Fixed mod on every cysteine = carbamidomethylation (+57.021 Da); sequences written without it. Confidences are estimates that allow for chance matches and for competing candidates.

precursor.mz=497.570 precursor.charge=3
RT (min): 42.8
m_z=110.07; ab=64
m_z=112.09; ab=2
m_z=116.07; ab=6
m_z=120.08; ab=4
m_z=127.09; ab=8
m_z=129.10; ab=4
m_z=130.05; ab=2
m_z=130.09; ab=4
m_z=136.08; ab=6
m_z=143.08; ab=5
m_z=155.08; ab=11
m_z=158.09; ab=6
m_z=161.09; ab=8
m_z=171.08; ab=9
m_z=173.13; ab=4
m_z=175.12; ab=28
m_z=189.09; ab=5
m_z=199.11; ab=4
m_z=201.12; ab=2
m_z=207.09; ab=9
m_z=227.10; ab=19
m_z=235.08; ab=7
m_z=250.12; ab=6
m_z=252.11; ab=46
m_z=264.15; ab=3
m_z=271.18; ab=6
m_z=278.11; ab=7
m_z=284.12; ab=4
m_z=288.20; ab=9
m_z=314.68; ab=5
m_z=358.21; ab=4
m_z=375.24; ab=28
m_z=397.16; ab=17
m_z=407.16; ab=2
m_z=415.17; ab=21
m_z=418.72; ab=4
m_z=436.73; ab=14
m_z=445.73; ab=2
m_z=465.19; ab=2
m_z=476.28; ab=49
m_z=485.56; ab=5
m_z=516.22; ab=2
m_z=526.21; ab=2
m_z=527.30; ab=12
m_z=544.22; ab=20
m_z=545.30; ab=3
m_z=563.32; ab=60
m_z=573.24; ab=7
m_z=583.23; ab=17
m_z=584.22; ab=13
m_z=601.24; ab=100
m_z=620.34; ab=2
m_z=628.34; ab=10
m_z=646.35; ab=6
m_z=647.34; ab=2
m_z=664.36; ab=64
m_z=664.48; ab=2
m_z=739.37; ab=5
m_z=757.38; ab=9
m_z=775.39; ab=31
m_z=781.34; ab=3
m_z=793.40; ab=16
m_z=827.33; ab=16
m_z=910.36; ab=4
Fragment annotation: imm. H (110.07), imm. R-17 (112.09), int. GP-28 (127.09), imm. Y (136.08), int. GP (155.08), y1-17 (158.09), int. TS-28 (161.09), int. TS-18 (171.08), int. SL-28 (173.13), y1 (175.12), int. TS (189.09), int. PE-28 (199.11), int. SL (201.12), int. PE (227.10), b2-17 (235.08), int. NY-28 (250.12), b2 (252.11), y2-17 (271.18), int. NY (278.11), int. EGP (284.12), y2 (288.20), y3-17 (358.21), y3 (375.24), b3-18 (397.16), int. NYE (407.16), b3 (415.17), y8-18^2 (436.73), y8^2 (445.73), y4 (476.28), a4 (516.22), b4-18 (526.21), b4 (544.22), y5-18 (545.30), y5 (563.32), b5-18 (583.23), b5 (601.24), y6-18 (646.35), y6-17 (647.34), y6 (664.36), y7-18 (775.39), y7 (793.40), b7 (827.33)
Sequence: HNYEGPETSTSLR
Confidence: 0.99
Mods: none | Molecular formula: C62H95N19O24 | Calculated monoisotopic mass: 1489.6797 Da | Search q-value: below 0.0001 | Observed mass: 1489.688 Da | Stretches of unproven order: H1-N2

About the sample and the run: The analysed material came from Mus musculus. Lysis in 100 mM sodium carbonate; 20,000 g pellet as membrane fraction solubilised in RIPA; FASP digestion with trypsin/LysC; nano-LC C18 EASY-Spray column on Q Exactive, label-free (LFQ). Sample conditions: strain: A20; tumor type: B cell lymphoma; extract: membrane-enriched fraction. Proteins were cut into peptides with trypsin. The mass spectrometer used was Q Exactive, with HCD as the fragmentation method.